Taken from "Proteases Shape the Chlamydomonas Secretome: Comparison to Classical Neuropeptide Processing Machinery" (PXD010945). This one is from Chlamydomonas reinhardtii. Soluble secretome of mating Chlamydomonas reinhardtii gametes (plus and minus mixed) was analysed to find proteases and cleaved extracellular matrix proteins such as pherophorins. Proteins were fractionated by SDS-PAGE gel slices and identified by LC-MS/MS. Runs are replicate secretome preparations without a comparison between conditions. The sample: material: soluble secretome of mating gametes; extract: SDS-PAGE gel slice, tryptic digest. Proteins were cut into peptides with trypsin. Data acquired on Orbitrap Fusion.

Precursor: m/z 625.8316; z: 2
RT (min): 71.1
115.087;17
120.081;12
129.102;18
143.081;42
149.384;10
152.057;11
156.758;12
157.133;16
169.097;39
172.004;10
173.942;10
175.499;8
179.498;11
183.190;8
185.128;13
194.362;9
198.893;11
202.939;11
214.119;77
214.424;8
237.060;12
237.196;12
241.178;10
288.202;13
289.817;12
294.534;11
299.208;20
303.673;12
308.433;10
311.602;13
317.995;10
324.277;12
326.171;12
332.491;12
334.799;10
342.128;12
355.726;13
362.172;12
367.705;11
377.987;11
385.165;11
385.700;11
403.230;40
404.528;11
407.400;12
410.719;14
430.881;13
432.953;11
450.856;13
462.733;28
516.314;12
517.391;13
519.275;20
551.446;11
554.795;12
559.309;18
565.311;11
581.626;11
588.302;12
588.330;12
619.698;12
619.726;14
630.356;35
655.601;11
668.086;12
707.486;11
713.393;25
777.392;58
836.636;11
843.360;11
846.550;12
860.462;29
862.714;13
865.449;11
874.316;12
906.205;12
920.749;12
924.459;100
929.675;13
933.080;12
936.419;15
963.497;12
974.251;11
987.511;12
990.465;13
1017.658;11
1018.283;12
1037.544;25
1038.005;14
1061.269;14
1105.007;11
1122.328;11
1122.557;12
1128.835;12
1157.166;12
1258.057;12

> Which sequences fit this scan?
1. AAALFM(ox)NINAAK | firm, 99%

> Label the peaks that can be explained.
{"y4": 403.23, "y5 +I": 516.31, "y6 +N": 630.36, "y7 +M(ox)": 777.39, "y8 +F": 924.46, "y8^2": 462.73, "y9 +L": 1037.54, "y9^2": 519.28, "y10^2 +A": 554.80, "b2 +AA": 143.08, "b3 +A": 214.12, "y1-H2O": 129.10, "y7-CH4SO": 713.39, "y8-CH4SO": 860.46, "a2": 115.09, "F immonium": 120.08}

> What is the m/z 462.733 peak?
That's y8^2 at m/z 462.733, in other words the last 8 residues (FMNINAAK), charge 2+.

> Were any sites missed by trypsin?
No.